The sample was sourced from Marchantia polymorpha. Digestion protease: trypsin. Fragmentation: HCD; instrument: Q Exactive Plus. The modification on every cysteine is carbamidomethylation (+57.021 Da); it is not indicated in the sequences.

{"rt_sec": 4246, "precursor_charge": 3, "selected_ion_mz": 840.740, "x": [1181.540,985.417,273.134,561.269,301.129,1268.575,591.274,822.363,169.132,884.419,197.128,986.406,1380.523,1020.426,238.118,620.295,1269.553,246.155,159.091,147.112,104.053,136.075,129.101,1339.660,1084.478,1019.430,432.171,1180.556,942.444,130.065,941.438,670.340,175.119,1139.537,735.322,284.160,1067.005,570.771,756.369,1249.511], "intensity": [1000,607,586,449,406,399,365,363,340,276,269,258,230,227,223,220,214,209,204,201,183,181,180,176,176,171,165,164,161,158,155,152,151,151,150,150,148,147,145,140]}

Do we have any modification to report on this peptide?
Yes, this peptide has oxidation on M1 and deamidation on N18.

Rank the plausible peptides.
M[Oxidation]TSLHGLQGPTISPVYSN[Deamidated]STGEAR (90%) / MTSLH[Oxidation]GLQGPTISPVYSN[Deamidated]STGEAR (5%)
The doubt is over which residue is modified.

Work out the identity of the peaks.
Imm-M at 104.053, Imm-Y at 136.075, int(PV-CO) at 169.132, y1 at 175.119, int(PV) at 197.128, y2 at 246.155, int(SPV) at 284.160, b11-H2O^2+ at 561.269, y11^2+ at 591.274, y6 at 620.295, b13^2+ at 670.340, y7 at 735.322, b7 at 756.369, y8 at 822.363, b8 at 884.419, b9 at 941.438, b18-NH3^2+ at 942.444, y9 at 985.417, y10 at 1084.478, b11 at 1139.537, y11 at 1181.540, y12 at 1268.575, b13 at 1339.660

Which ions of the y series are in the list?
y1, y2, y6, y7, y8, y9, y10, y11 and y12.

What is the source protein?
ATP phosphoribosyltransferase (AXG93_1468s1020, A0A176W443), residues 383 to 406; the same sequence is also encoded elsewhere (other genes: 1).